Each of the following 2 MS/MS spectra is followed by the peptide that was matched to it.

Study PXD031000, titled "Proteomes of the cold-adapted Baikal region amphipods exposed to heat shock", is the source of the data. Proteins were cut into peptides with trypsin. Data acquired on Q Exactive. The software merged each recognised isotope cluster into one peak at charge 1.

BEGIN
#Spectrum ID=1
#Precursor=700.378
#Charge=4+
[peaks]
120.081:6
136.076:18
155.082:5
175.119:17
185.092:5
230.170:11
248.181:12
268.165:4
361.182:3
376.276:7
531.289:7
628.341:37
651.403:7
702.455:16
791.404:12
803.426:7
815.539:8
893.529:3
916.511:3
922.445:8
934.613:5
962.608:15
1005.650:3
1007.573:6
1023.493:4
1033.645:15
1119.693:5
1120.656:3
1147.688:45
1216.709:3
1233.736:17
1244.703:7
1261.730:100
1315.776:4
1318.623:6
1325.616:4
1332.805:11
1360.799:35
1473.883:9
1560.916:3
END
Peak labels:
* 175.119 = y1
* 361.182 = y3
* 531.289 = y5
* 628.341 = y6
* 791.404 = y7
* 922.445 = y8
* 1023.493 = y9
* 1325.616 = y13
* 702.455 = b2
* 815.539 = b3
* 962.608 = b4
* 1033.645 = b5
* 1147.688 = b6
* 1261.730 = b7
* 1360.799 = b8
* 1473.883 = b9
* 1560.916 = b10
* 1244.703 = b7-NH3
* 934.613 = a4
* 1005.650 = a5
* 1119.693 = a6
* 1233.736 = a7
* 1332.805 = a8
* 155.082 = internal-PG
* 268.165 = internal-PGI
* 120.081 = immonium F
* 136.076 = immonium Y
* 230.170 = whole tag
Assignment: (tmt)-K(tmt)DLFANNVLSGGTTMYPGIADR 99%
Chemical formula: C118[13C]8H202N30[15N]2O37S; Bonds covered: 16 of 21; Measured neutral mass: 2797.483 Da

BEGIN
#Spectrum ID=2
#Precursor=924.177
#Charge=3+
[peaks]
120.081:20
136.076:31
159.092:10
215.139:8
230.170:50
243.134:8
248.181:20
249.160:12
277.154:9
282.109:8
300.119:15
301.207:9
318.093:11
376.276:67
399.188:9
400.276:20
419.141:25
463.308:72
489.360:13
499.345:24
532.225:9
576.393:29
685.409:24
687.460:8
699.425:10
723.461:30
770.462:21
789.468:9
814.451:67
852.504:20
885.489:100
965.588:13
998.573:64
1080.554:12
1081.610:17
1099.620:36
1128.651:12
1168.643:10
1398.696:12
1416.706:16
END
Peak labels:
* 376.276 = y1
* 463.308 = y2
* 576.393 = y3
* 723.461 = y4
* 852.504 = y5
* 965.588 = y6
* 1128.651 = y7
* 301.207 = b1
* 400.276 = b2
* 499.345 = b3
* 685.409 = b5
* 814.451 = b6
* 885.489 = b7
* 998.573 = b8
* 1099.620 = b9
* 1416.706 = b12
* 1081.610 = b9-H2O
* 1168.643 = b10-H2O
* 1398.696 = b12-H2O
* 215.139 = internal-LT
* 243.134 = internal-LE
* 249.160 = internal-LY-CO
* 277.154 = internal-LY
* 318.093 = internal-SDD
* 419.141 = internal-TSDD
* 120.081 = immonium F
* 136.076 = immonium Y
* 230.170 = whole tag
Assignment: (tmt)-AVVGEEALTSDDLLYLEFLSK(tmt) 99%
Chemical formula: C121[13C]8H206N24[15N]2O40; Bonds covered: 16 of 20; Measured neutral mass: 2769.509 Da